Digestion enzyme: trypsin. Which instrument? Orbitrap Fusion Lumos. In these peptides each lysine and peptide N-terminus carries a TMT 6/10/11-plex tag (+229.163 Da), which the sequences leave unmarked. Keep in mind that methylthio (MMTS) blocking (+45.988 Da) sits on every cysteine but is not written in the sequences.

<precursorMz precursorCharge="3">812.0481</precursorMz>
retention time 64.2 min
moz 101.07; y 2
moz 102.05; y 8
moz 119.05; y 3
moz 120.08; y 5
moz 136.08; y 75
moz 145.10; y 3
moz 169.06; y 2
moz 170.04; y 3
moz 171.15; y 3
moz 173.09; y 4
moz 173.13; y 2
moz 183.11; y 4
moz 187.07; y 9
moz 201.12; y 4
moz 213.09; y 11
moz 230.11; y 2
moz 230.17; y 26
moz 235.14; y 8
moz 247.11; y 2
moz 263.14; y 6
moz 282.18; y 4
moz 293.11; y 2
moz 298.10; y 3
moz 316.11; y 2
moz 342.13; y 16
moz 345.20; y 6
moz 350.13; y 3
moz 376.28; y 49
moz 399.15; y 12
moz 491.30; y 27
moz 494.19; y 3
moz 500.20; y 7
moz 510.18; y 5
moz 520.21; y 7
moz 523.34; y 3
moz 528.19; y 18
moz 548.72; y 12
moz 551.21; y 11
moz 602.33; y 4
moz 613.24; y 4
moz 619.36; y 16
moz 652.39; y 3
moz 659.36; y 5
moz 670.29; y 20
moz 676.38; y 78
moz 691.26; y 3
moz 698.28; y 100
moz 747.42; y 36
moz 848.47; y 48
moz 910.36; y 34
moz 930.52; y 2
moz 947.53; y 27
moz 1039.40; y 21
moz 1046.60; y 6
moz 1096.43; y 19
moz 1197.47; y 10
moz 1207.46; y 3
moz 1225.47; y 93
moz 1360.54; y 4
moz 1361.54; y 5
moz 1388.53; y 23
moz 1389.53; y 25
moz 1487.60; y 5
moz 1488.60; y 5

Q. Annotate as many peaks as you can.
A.
m/z 101.07: Q immonium
m/z 102.05: E immonium
m/z 120.08: F immonium
m/z 136.08: Y immonium
m/z 145.10: int TA-CO
m/z 169.06: int EG-H2O
m/z 173.09: int TA
m/z 173.13: int VT-CO
m/z 183.11: int VT-H2O
m/z 187.07: int EG
m/z 201.12: int VT
m/z 213.09: int PD
m/z 230.11: int TAG
m/z 230.17: whole tag
m/z 235.14: int YV-CO
m/z 263.14: int YV
m/z 293.11: int EY
m/z 298.10: int EGE-H2O
m/z 316.11: int EGE
m/z 342.13: int PDE
m/z 345.20: b1
m/z 350.13: int GEY
m/z 376.28: y1
m/z 399.15: int PDEG
m/z 491.30: y2
m/z 494.19: b2
m/z 528.19: int PDEGE
m/z 551.21: b3
m/z 602.33: y3-NH3
m/z 619.36: y3
m/z 659.36: y4-NH3
m/z 670.29: a4
m/z 676.38: y4
m/z 691.26: int PDEGEY
m/z 698.28: b4
m/z 747.42: y5
m/z 848.47: y6
m/z 910.36: b6
m/z 930.52: y7-NH3
m/z 947.53: y7
m/z 1039.40: b7
m/z 1046.60: y8
m/z 1096.43: b8
m/z 1197.47: a9
m/z 1207.46: b9-H2O
m/z 1225.47: b9
m/z 1360.54: a10
m/z 1361.54: a10 iso1
m/z 1388.53: b10
m/z 1389.53: b10 iso1
m/z 1487.60: b11
m/z 1488.60: b11 iso1

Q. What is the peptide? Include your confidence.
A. DCGFPDEGEYVVTAGQDK
Probability: 0.99

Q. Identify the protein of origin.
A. Titin (Ttn, A2ASS6), residues 14583 to 14600.

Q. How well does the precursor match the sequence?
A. Taking 812.0484 as the calculated m/z, the error equals -0.4 ppm.